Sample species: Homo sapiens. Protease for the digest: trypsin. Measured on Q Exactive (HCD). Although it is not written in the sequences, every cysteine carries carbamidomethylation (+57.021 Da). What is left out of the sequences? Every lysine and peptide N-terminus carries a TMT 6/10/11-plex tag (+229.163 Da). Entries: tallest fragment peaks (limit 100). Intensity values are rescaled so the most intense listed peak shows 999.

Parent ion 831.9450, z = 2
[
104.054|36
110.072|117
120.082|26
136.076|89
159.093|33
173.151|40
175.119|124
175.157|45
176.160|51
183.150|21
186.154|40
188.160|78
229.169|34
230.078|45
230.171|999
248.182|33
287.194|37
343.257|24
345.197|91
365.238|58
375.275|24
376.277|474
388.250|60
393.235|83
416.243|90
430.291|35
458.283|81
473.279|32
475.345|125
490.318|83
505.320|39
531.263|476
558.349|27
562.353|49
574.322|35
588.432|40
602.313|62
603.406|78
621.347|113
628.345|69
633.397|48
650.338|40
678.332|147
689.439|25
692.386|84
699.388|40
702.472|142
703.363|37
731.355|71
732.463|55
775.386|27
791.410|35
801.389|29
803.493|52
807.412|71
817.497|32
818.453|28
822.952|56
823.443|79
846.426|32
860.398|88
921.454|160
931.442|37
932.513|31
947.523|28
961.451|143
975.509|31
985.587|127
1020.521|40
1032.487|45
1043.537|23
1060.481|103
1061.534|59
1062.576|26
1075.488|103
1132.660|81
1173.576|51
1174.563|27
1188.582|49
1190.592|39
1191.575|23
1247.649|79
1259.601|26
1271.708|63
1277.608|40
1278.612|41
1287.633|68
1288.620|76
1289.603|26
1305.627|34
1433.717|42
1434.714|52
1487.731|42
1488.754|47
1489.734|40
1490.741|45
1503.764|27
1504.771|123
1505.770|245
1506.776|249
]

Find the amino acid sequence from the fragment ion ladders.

Given a precursor m/z of 831.9450 and a charge of 2+, the neutral mass equals 1661.875 Da.

y series read C-terminus first; origin at water plus a proton (19.018):
y1 376.277: +357.259 = K(+229.16)
y2 490.318: +114.041 = N
y3 603.406: +113.088 = L/I
y5 803.493: +200.087 = a gap (could be A + E, in either order)
y ion 1247.649: +444.156 = an unread stretch
Remainder from the last y ion to MH+: 415.23 = W with the terminal +229.16

b series from the N-terminal end, starting value H+ (1.007):
b1 416.243: +415.236 = W with the terminal +229.16
b2 473.279: +57.036 = G
b3 602.313: +129.034 = E
b4 731.355: +129.042 = E
b5 860.398: +129.043 = E
b6 931.442: +71.044 = A
b7 1060.481: +129.039 = E
b8 1173.576: +113.095 = L/I
From: last b ion; to: whole peptide (MH+ - H2O); difference: 471.30 = a gap (could be K(+229.16) + N, in either order)

The matching sequence is WGEEEAELNK, which has a calculated mass of 1661.867 Da. The masses do not tell L from I, so that choice is not read from the ladders.

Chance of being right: 99%
What each peak is:
| m/z | ion |
|---|---|
| 376.277 | y_1 +K |
| 490.318 | y_2 +N |
| 603.406 | y_3 +L |
| 803.493 | y_5 +AE |
| 932.513 | y_6 +E |
| 1190.592 | y_8 +EE |
| 1247.649 | y_9 +G |
| 416.243 | b_1 +W |
| 473.279 | b_2 +G |
| 602.313 | b_3 +E |
| 731.355 | b_4 +E |
| 860.398 | b_5 +E |
| 931.442 | b_6 +A |
| 1060.481 | b_7 +E |
| 1173.576 | b_8 +L |
| 393.235 | y_5-18^2 |
| 1043.537 | y_7-18 |
| 388.250 | a_1 |
| 574.322 | a_3 |
| 703.363 | a_4 |
| 1032.487 | a_7 |
| 823.443 | parent-17^2 |
| 159.093 | immonium W |
| 230.171 | cleaved tag |